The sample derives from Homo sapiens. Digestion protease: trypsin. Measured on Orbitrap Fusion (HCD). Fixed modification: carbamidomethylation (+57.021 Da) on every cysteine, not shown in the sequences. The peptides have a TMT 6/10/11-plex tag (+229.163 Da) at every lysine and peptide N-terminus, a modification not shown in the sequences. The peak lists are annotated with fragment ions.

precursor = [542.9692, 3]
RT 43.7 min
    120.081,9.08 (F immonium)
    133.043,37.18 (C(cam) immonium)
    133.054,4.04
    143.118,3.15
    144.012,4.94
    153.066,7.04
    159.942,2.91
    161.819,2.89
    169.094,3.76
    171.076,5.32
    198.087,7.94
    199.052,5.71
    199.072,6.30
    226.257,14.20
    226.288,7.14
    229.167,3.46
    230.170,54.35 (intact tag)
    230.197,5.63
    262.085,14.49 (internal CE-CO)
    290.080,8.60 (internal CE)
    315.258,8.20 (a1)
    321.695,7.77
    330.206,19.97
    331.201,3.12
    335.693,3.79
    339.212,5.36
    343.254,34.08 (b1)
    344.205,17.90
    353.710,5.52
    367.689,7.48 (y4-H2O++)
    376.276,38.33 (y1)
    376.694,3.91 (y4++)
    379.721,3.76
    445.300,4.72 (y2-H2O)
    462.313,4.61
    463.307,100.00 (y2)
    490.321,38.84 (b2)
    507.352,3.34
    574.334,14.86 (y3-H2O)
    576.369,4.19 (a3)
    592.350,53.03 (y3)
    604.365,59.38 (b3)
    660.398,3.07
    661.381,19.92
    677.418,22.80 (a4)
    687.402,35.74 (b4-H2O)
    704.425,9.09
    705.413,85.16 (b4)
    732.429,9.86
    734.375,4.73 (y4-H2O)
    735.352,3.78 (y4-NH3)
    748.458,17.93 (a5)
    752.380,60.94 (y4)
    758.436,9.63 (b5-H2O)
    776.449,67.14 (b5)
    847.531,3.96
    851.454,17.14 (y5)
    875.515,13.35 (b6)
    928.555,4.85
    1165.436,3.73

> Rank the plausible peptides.
LFNTAVCESK - 99%

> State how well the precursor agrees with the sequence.
Against the calculated m/z of 542.9690, the error is +0.3 ppm.

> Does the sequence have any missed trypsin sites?
No missed cleavages.

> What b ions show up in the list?
b1, b2, b3, b4, b5 and b6.

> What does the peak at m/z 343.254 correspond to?
That's b1 at m/z 343.254, in other words the first residue (L), charge 1+.